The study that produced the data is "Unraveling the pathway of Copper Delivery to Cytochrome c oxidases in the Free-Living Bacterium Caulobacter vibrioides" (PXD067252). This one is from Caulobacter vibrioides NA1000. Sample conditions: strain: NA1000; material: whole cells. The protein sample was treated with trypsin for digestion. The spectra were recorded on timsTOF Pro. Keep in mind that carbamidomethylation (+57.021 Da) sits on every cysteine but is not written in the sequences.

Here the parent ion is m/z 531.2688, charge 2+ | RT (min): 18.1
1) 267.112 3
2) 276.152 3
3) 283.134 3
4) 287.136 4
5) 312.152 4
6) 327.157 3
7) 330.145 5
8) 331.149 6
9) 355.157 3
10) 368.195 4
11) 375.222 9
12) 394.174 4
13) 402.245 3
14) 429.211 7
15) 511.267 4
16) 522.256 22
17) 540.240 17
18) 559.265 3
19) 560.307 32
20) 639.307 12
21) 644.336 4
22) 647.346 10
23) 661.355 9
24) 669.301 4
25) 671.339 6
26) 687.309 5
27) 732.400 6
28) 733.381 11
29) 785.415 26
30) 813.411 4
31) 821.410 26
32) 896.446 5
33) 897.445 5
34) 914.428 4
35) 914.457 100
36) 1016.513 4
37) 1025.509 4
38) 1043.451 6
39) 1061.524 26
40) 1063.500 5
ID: FQ[-17.0265]AATGQVEK [leaning, 70%]
Labelled peaks: 276.152 [y2], 375.222 [y3], 560.307 [y5], 661.355 [y6], 732.400 [y7], 914.457 [y9], 330.145 [b3], 687.309 [b7], 644.336 [y6-NH3], 785.415 [y8-H2O], 896.446 [y9-H2O], 897.445 [y9-NH3], 669.301 [b7-H2O], 522.256 [p-H2O 2+], 1061.524 [p], 287.136 [internal TGQ]